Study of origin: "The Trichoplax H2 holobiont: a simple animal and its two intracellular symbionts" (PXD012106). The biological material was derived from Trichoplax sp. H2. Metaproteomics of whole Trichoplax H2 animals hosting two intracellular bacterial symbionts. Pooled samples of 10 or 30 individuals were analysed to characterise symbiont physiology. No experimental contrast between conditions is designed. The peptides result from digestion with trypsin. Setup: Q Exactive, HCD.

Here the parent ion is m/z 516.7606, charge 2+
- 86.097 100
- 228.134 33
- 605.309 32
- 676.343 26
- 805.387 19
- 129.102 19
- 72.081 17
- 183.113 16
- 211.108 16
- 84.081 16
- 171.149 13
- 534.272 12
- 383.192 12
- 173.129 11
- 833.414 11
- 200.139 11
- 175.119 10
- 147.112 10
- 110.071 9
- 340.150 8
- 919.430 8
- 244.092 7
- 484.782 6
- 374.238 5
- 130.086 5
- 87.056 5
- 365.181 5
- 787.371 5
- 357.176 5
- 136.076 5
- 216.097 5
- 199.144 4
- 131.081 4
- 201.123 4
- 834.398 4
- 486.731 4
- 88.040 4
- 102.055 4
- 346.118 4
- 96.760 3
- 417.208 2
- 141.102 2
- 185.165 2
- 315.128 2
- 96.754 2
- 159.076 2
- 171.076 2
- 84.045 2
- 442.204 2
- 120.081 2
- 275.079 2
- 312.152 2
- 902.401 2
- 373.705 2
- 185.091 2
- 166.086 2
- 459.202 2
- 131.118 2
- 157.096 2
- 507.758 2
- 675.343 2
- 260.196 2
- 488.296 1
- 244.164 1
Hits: {"LNEAAC(+57.02)NLK": 0.99}
Chemical formula: C42H73N13O15S
Share of listed intensity explained: 68%
Source protein: peptidylprolyl isomerase (TRIADDRAFT_51478, B3RJB5)
Precursor neutral mass: 1031.507 Da
Marked peaks:
- 86.097 100 <immonium L/I>
- 228.134 33 <b2>
- 605.309 32 <y5>
- 676.343 26 <y6>
- 805.387 19 <y7>
- 129.102 19 <y1-H2O>
- 72.081 17 <?>
- 183.113 16 <?>
- 211.108 16 <b2-NH3>
- 84.081 16 <immonium K-NH3>
- 171.149 13 <?>
- 534.272 12 <y4>
- 383.192 12 <?>
- 173.129 11 <?>
- 833.414 11 <?>
- 200.139 11 <a2>
- 175.119 10 <?>
- 147.112 10 <y1>
- 110.071 9 <?>
- 340.150 8 <b3-NH3>
- 919.430 8 <y8>
- 244.092 7 <int. NE>
- 484.782 6 <?>
- 374.238 5 <y3>
- 130.086 5 <y1-NH3>
- 87.056 5 <immonium N>
- 365.181 5 <?>
- 787.371 5 <y7-H2O>
- 357.176 5 <b3>
- 136.076 5 <?>
- 216.097 5 <int. NE-CO>
- 199.144 4 <?>
- 131.081 4 <?>
- 201.123 4 <?>
- 834.398 4 <?>
- 486.731 4 <?>
- 88.040 4 <?>
- 102.055 4 <immonium E>
- 346.118 4 <int. AC(+57.02)N>
- 96.760 3 <?>
- 417.208 2 <?>
- 141.102 2 <?>
- 185.165 2 <?>
- 315.128 2 <int. NEA>
- 96.754 2 <?>
- 159.076 2 <?>
- 171.076 2 <?>
- 84.045 2 <immonium E-H2O>
- 442.204 2 <?>
- 120.081 2 <?>
- 275.079 2 <int. C(+57.02)N>
- 312.152 2 <?>
- 902.401 2 <y8-NH3>
- 373.705 2 <?>
- 185.091 2 <?>
- 166.086 2 <?>
- 459.202 2 <int. AC(+57.02)NL>
- 131.118 2 <?>
- 157.096 2 <?>
- 507.758 2 <precursor-H2O^2+>
- 675.343 2 <?>
- 260.196 2 <y2>
- 488.296 1 <?>
- 244.164 1 <?>